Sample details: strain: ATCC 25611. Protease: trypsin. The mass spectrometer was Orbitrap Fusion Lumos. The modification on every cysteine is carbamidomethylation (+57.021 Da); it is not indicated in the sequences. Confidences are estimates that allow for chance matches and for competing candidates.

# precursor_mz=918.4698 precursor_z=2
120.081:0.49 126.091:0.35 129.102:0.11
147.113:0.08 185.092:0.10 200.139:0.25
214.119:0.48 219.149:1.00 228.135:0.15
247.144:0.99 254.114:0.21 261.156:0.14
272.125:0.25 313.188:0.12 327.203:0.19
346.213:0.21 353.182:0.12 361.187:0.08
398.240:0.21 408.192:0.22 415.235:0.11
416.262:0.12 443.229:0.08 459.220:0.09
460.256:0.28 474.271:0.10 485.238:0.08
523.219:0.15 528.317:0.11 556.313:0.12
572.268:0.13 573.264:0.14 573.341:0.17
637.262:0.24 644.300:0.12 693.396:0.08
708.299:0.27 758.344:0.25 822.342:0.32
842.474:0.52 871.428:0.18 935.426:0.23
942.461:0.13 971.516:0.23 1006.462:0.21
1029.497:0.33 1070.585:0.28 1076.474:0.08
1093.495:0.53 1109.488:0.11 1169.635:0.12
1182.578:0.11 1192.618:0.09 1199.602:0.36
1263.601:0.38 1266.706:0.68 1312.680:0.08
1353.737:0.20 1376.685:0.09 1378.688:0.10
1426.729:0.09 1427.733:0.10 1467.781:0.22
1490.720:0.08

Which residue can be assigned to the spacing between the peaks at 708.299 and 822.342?
The residue mass of asparagine (N) is 114.043, which matches the gap of 114.043.

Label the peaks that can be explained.
120.081 = immonium F, 126.091 = immonium K(ac)-NH3, 129.102 = y1-H2O+, 147.113 = y1+, 200.139 = internal-NI-CO, 214.119 = internal-VN, 219.149 = a2+, 228.135 = internal-NI, 247.144 = b2+, 261.156 = y2+, 313.188 = internal-VVN, 327.203 = internal-VNI, 346.213 = b3+, 398.240 = internal-NIK(ac), 408.192 = y3+, 443.229 = b4-NH3+, 459.220 = y4-CH4SO+, 460.256 = b4+, 523.219 = y4+, 556.313 = b5-NH3+, 573.264 = y5-CH4SO+, 573.341 = b5+, 637.262 = y5+, 644.300 = y6-CH4SO+, 708.299 = y6+, 758.344 = y7-CH4SO+, 822.342 = y7+, 871.428 = y8-CH4SO+, 935.426 = y8+, 942.461 = y9-CH4SO+, 1006.462 = y9+, 1029.497 = y10-CH4SO+, 1076.474 = y10-NH3+, 1093.495 = y10+, 1199.602 = y11-CH4SO+, 1263.601 = y11+, 1312.680 = y12-CH4SO+, 1376.685 = y12+, 1426.729 = y13-CH4SO+, 1427.733 = y13-CH4SO+ isotope, 1490.720 = y13+

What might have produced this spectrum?
FVVNIK(ac)SALNANDM(ox)NK (0.90)

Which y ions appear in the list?
y1, y2, y3, y4, y5, y6, y7, y8, y9, y10, y11, y12 and y13.

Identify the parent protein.
MotA/TolQ/ExbB proton channel family protein (CLI71_07610, A0A0H5B5E1), residues 104 to 119 (other genes whose proteins hold it: 1).

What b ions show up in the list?
b2, b3, b4 and b5.